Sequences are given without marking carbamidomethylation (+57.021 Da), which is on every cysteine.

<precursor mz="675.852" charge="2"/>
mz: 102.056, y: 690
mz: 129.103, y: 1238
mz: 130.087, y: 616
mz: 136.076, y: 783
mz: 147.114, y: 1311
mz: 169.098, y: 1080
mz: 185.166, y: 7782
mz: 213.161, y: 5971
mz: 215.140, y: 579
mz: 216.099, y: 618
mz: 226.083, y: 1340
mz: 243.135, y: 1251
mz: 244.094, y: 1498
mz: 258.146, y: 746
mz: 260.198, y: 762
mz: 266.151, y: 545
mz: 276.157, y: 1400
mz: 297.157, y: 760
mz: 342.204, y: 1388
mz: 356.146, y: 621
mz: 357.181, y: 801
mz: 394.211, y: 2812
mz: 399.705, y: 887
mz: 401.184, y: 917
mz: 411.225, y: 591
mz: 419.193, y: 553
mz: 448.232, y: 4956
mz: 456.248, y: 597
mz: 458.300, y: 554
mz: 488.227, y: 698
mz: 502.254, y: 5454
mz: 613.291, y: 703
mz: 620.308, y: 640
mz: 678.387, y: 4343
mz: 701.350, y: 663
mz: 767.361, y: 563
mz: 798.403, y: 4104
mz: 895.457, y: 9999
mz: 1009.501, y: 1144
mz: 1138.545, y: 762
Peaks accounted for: {"y1 +K": 147.114, "y2 +E": 276.157, "y4 +PE": 502.254, "y6 +AQ": 701.350, "y7 +P": 798.403, "y7(2+)": 399.705, "y8 +P": 895.457, "y8(2+)": 448.232, "y9 +N": 1009.501, "y10 +E": 1138.545, "b2 +VL": 213.161, "b3 +E": 342.204, "b4 +N": 456.248, "y1-18": 129.103, "y1-17": 130.087, "y2-18": 258.146, "y5-17": 613.291, "a2": 185.166, "PA internal": 169.098, "LE-28 internal": 215.140, "EN-28 internal": 216.099, "EN-18 internal": 226.083, "LE internal": 243.135, "EN internal": 244.094, "PPA internal": 266.151, "PAQ internal": 297.157, "PEE internal": 356.146, "LEN internal": 357.181, "PPAQ internal": 394.211, "PPAQPE internal": 620.308, "E immonium": 102.056}
Matches:
1) VLENPPAQPEEK 99%
PTMs: none; Formula: C59H95N15O21; Bonds covered: 8 of 11; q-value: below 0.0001; Source protein: Altered inheritance of mitochondria protein 9, mitochondrial (AIM9, Q5A922); Location: 613-624; Taxon: Candida albicans; Measured neutral mass: 1349.689 Da

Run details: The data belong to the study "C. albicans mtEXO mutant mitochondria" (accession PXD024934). The sample derives from Candida albicans. The study examines how loss of the main mitochondrial RNA-degrading complex (mtEXO) changes the mitochondrial proteome of Candida albicans. Proteins from mitochondria isolated from mutant and control strains were compared by LC-MS/MS. Conditions of this sample: material: isolated mitochondria; extract: FASP trypsin digest. Protein digestion was performed with trypsin. The instrument was LTQ Orbitrap Elite, and the fragmentation method was HCD.